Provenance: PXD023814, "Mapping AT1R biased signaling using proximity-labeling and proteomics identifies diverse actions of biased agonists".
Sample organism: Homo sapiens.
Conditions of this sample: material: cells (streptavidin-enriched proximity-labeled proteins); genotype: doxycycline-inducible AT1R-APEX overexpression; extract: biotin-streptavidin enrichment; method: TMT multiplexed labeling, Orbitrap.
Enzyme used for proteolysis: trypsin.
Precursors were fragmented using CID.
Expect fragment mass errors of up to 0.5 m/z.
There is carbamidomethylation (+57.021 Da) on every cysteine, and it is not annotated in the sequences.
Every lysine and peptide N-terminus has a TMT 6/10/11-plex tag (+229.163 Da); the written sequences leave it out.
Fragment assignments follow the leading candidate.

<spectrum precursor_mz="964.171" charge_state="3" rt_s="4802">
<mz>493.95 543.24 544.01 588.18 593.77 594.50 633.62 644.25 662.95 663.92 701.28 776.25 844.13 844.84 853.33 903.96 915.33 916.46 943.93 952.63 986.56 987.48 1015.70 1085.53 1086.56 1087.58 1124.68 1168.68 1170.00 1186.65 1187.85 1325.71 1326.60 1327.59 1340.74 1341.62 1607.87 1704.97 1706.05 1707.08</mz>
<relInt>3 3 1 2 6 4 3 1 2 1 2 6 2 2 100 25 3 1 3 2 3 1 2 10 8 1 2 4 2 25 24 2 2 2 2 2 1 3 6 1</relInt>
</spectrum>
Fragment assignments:
  1325.71 y12
  776.25 y14^2+
  1607.87 y15
  1704.97 y16
  853.33 y16^2+
  915.33 b6
  986.56 b7
  493.95 b7^2+
  1085.53 b8
  543.24 b8^2+
  1186.65 b9
  593.77 b9^2+
  943.93 y18-H2O^2+
  1168.68 b9-H2O
  916.46 b6 M+1
  987.48 b7 M+1
  1086.56 b8 M+1
  1326.60 y12 M+1
Peptide call: GWDLVDAVTPGPQPTLEQLEEGGPR
Estimated probability: 90%
Modifications: only the fixed ones | Elemental formula: C125[13C]4H201N32[15N]O42 | Calculated mass: 2889.4711 Da | Bond coverage: 7 of 24 | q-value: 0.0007 | Measured neutral mass: 2889.491 Da | Order taken from the database: G1-D6, P12-Q13, P14-R25